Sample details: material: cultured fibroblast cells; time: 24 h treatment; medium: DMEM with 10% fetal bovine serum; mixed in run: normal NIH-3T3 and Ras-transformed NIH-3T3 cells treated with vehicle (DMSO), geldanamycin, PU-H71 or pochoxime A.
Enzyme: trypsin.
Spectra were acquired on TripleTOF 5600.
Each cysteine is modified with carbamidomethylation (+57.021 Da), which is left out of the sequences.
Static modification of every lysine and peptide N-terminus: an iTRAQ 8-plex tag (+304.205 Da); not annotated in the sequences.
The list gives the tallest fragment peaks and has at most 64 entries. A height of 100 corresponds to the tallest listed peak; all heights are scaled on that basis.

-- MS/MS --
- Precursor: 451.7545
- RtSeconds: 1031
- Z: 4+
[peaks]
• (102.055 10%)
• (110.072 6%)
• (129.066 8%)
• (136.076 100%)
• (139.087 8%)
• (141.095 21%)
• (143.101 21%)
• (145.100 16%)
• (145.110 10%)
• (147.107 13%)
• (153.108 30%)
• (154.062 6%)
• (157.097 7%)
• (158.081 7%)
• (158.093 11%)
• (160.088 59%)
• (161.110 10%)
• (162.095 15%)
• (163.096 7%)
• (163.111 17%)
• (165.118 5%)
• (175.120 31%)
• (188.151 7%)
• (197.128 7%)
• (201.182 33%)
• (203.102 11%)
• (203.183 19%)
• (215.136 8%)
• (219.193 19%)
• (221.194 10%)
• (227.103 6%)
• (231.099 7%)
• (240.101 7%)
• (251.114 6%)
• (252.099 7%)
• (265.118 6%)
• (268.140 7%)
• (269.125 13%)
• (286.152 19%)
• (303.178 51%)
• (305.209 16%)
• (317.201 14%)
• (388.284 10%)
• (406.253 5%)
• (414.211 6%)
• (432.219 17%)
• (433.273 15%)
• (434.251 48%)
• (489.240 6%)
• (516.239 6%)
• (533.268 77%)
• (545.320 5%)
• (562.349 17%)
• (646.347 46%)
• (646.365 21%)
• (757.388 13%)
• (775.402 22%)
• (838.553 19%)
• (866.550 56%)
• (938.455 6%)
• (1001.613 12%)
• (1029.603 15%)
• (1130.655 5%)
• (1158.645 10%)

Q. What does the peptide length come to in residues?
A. Residue count: 9.

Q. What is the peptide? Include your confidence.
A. EKYEITEQR - 99%

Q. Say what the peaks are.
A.
136.076,immonium Y
533.268,y4
866.550,b2
303.178,y2
434.251,b1
646.347,y5
175.120,y1
775.402,y6
838.553,a2
286.152,y2-NH3
432.219,y3
305.209,tag ion
1029.603,b3
757.388,y6-H2O
1001.613,a3
158.093,y1-NH3
1158.645,b4
102.055,immonium E
215.136,internal IT
197.128,internal IT-H2O
414.211,y3-H2O
938.455,y7
516.239,y4-NH3
1130.655,a4
406.253,a1

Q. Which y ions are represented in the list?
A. y1, y2, y3, y4, y5, y6 and y7.

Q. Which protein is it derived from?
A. Large ribosomal subunit protein eL6 (Rpl6, P47911), residues 246 to 254.

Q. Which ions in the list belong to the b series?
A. b1, b2, b3 and b4.

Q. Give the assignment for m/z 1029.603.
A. m/z 1029.603 = b3; the first 3 residues (EKY), charge 1+.